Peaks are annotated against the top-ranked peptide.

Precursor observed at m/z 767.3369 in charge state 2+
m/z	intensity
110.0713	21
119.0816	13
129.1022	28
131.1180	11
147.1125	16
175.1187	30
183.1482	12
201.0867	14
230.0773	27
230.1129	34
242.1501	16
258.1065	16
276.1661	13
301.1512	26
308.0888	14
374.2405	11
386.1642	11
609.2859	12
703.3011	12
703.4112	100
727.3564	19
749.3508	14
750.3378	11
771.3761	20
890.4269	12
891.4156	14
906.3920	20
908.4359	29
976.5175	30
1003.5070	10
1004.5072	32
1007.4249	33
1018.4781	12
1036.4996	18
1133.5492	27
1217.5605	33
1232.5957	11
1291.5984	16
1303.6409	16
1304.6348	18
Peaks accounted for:
y1 +R: 175.12
y8: 1007.42
y10 +PL: 1217.56
y10²⁺: 609.29
b2 +ND: 230.08
Peptide call: NDSPLTSEEEEQR (90%)
Chemical formula: C60H96N18O29
Precursor error: +0.1 ppm
Share of listed intensity explained: 16%
Bonds covered: 4 of 12
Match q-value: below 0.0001
Source protein: Eukaryotic translation initiation factor 4 gamma 2 (eif4g2a, Q5KTT7)
Species: Danio rerio
Precursor neutral mass: 1532.659 Da
Another precursor seems to contribute: GAEQLQHAAYYQR [z=2] - b3 258.11, b4 386.16, y6 771.38, y7 908.44, y8 1036.50

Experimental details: Sampled organism(s): Danio rerio. The sample: material: whole brain homogenate. Protease used: trypsin. The data come from Q Exactive.